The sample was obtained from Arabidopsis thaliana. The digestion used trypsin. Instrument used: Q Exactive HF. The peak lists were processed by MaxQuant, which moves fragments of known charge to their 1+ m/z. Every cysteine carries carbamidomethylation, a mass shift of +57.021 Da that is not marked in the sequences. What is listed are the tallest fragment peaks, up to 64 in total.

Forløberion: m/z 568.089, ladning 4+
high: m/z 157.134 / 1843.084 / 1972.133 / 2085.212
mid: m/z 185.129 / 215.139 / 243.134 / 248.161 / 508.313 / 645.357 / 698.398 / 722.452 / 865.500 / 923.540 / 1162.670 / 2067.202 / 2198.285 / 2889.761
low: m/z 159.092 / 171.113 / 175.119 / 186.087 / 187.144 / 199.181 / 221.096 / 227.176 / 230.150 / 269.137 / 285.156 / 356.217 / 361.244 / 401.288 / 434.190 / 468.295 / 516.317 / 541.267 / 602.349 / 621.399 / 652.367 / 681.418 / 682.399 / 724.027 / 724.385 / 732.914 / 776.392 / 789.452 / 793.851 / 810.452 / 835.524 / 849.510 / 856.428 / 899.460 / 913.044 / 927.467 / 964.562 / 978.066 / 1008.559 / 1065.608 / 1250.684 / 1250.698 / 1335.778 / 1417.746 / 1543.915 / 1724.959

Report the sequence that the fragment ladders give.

For the precursor at m/z 568.089 in charge state 4+, the neutral mass is 2268.327 Da.

For the y series, read from the C-terminus and start from water plus a proton (19.018):
y2 248.161: +229.143 = maybe K + T; order not shown
y3 361.244: +113.083 = L/I
y4 508.313: +147.069 = F
y5 621.399: +113.086 = L/I
y6 722.452: +101.053 = T
y7 835.524: +113.072 = L/I
y8 964.562: +129.038 = E
y9 1065.608: +101.046 = T
y10 1162.670: +97.062 = P
y 1543.915: +381.245 = an unresolved gap
y 1843.084: +299.169 = maybe L/I + W; order not shown
y 1972.133: +129.049 = E
y 2085.212: +113.079 = L/I
y 2198.285: +113.073 = L/I
The whole peptide (MH+) lies 71.05 above the last y ion, matching A

Partial sequence: ALLE[gap 299.169][gap 381.245]PTELTLFL[gap 229.143]. Read L as L or I.

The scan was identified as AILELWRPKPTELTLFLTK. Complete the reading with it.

Gap 299.169 -> LW (299.163)
Gap 381.245 -> RPK (381.249)
Gap 229.143 -> TK (229.143)
Whole peptide: calculated 2268.325 Da, measured 2268.327.

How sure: 99%
Peak identities: {"157.134": "a2", "159.092": "W immonium", "185.129": "b2", "187.144": "internal LT-CO", "199.181": "internal IL-CO", "215.139": "internal LT", "227.176": "internal IL", "230.150": "y2-H2O", "243.134": "internal LE", "248.161": "y2", "356.217": "internal ILE", "361.244": "y3", "508.313": "y4", "621.399": "y5", "722.452": "y6", "835.524": "y7", "865.500": "y14^2", "913.044": "y15-H2O^2", "964.562": "y8", "978.066": "y16-NH3^2", "1065.608": "y9", "1162.670": "y10", "1543.915": "y13", "1843.084": "y15", "1972.133": "y16", "2067.202": "y17-H2O", "2085.212": "y17", "2198.285": "y18"}